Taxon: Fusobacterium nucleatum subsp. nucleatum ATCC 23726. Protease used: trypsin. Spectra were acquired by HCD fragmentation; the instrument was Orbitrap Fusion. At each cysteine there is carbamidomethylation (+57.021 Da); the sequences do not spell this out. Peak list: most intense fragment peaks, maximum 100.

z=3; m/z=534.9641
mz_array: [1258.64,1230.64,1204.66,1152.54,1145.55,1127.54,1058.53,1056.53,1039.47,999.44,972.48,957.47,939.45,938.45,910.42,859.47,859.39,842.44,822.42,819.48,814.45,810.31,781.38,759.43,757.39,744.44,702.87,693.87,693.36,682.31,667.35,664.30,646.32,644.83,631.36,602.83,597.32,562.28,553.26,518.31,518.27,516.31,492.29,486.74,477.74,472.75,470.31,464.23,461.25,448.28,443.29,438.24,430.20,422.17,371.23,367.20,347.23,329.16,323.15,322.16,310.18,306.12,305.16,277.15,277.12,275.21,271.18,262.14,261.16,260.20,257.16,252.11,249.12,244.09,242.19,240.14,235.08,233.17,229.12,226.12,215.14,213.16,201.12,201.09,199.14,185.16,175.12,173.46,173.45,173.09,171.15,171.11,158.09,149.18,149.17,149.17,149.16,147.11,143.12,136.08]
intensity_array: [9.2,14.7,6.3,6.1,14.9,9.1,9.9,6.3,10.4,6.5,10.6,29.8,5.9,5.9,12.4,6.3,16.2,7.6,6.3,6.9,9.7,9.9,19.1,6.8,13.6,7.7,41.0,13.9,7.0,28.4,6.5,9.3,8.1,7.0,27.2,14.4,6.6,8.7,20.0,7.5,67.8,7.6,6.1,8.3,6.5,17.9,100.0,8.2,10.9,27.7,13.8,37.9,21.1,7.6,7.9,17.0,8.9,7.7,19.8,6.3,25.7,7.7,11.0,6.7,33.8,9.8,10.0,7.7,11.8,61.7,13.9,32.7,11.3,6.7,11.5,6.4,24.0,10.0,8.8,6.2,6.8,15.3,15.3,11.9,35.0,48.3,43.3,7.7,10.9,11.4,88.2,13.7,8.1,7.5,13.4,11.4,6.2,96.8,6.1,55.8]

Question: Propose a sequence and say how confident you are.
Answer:
1. VVAETSTRPVN[+0.9840]TSIK: 0.95

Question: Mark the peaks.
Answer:
ion	m/z
y(1)	147.11
a(2)	171.15
y(2)	260.20
y(13)^2	702.87
b(2)	199.14
y(4)	448.28
y(11)^2	602.83
y(13)-H2O^2	693.87
a(3)	242.19
y(3)	347.23
y(7)	759.43
y(12)^2	667.35
y(11)	1204.66

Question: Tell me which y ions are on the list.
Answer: y1, y2, y3, y4, y7, y11, y12 and y13.

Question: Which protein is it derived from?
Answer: ABC transporter, solute-binding protein (HMPREF0397_0709, D5RBX4), residues 299 to 313.

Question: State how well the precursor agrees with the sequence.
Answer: From the calculated m/z, 534.9614, an error of +5.0 ppm follows.

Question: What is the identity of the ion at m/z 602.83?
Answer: The peak at m/z 602.83 comes from y(11)^2, that is, the last 11 residues (TSTRPVNTSIK), charge 2+.